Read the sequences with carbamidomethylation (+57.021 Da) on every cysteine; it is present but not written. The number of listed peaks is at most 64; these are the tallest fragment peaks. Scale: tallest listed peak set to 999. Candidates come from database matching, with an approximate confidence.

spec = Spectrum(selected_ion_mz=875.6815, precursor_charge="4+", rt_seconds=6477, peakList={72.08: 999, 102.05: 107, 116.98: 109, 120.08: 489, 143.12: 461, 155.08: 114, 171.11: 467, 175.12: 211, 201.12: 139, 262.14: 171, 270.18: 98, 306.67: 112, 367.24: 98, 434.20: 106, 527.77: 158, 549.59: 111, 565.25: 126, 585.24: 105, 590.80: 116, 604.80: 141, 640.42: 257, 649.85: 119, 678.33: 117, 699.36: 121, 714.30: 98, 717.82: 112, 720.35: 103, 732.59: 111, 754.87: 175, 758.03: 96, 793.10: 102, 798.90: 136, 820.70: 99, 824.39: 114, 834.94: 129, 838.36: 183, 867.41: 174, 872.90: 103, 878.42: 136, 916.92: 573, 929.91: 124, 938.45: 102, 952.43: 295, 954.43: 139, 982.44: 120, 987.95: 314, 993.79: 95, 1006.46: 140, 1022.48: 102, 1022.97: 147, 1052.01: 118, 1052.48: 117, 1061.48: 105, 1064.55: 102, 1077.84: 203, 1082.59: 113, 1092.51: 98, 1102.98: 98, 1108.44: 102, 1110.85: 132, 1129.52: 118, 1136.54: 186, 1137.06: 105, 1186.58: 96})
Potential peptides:
#1 AVVTIRPGEWDATEAAGEPAVEVFDFTLDESR plus a sodium ion in place of a proton (+21.982 Da), site not determined | 0.90
Protein: Electron transfer flavoprotein alpha-subunit (etfA, I3R1B9); Position in protein: 149-180; Taxon: Haloferax mediterranei
Identified fragments: Imm-V = 72.08, y16++ = 916.92, Imm-F = 120.08, b2+ = 171.11, a2+ = 143.12, y18++ = 987.95, y17++ = 952.43, b6+ = 640.42, y1+ = 175.12, b22++ = 1136.54, b14-NH3++ = 754.87, y7+ = 867.41, y2+ = 262.14, internal VT = 201.12, b15++ = 798.90, y9++ = 565.25, b18-NH3++ = 929.91, y8+ = 982.44, y9+ = 1129.52, y19++ = 1052.48, internal PG = 155.08, Imm-E = 102.05, y7++ = 434.20, y6+ = 720.35, b18++ = 938.45, b20++ = 1022.48, b3+ = 270.18, y20++ = 1102.98

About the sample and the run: Material from Haloferax mediterranei ATCC 33500 was analysed. Proteins were proteolysed with trypsin. For these spectra the fragmentation method was CID.